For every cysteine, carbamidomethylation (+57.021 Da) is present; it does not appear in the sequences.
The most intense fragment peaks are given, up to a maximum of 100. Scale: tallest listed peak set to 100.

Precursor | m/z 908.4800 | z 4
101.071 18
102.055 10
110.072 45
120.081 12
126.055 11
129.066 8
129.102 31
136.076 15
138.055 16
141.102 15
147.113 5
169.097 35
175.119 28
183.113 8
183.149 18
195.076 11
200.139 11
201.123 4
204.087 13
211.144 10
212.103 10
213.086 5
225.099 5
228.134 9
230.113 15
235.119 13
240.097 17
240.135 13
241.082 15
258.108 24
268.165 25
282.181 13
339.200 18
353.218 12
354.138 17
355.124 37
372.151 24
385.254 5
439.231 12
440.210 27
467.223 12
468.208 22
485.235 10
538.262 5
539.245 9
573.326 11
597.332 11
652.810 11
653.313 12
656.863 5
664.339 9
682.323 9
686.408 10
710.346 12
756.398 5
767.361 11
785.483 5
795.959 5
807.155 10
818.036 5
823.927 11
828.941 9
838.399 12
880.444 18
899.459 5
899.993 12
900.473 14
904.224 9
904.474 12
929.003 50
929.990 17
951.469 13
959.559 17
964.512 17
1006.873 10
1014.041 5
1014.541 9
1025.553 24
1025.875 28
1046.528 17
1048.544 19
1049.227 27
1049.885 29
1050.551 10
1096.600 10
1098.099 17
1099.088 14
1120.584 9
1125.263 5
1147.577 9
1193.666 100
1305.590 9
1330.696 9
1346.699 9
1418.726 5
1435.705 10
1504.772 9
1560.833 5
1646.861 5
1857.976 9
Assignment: QENIAGPCRPAQLPAVAPIAASSHPHSSVITSPLR with an M+1 precursor
Certainty: very likely
Lower-ranked matches: none in contention
Elemental formula: C157H257N49O48S | Backbone bonds with an ion: 19 of 34 | From protein: B-cell lymphoma/leukemia 11B (BCL11B, Q9C0K0) | Residues: 138-172 | Organism: Homo sapiens | Precursor neutral mass: 3629.891 Da (M+1 peak) | Stretches of unproven order: Q1-E2, G6-P7, C8-L13, P14-A15, P18-I19, S22-H24, T31-S32, P33-L34
Annotated peaks: 101.071 (a1) | 102.055 (Imm-E) | 110.072 (Imm-H) | 129.066 (internal AG) | 141.102 (internal PA-CO) | 169.097 (internal PA) | 175.119 (y1) | 183.149 (internal LP-CO) | 211.144 (internal LP) | 225.099 (internal SH) | 228.134 (y4-NH3^2) | 230.113 (a2) | 235.119 (internal HP) | 240.097 (b2-H2O) | 241.082 (b2-NH3) | 258.108 (b2) | 268.165 (internal PAV) | 282.181 (internal LPA) | 339.200 (internal QLP) | 353.218 (internal APIA) | 354.138 (b3-H2O) | 355.124 (b3-NH3) | 372.151 (b3) | 385.254 (y3) | 467.223 (b4-H2O) | 468.208 (b4-NH3) | 485.235 (b4) | 538.262 (b5-H2O) | 539.245 (b5-NH3) | 573.326 (y5) | 597.332 (y11^2) | 652.810 (b12-H2O^2) | 653.313 (b12-NH3^2) | 656.863 (y12-H2O^2) | 686.408 (y6) | 710.346 (b7) | 785.483 (y7) | 823.927 (y16^2) | 929.003 (y18^2) | 959.559 (y9) | 964.512 (y19^2) | 1014.041 (y20^2) | 1014.541 (y20^2 M+1) | 1025.553 (y30^3) | 1049.227 (y31^3) | 1096.600 (y10) | 1098.099 (y22^2) | 1193.666 (y11) | 1305.590 (b12-NH3) | 1435.705 (b13) | 1504.772 (y14) | 1646.861 (y16)

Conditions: organism=Homo sapiens. Sample conditions: material: peripheral blood mononuclear cells; treatment: untreated control; extract: nuclear proteins; method: Q Exactive LC-MS/MS. Digestion protease: trypsin. How were the ions fragmented? By HCD.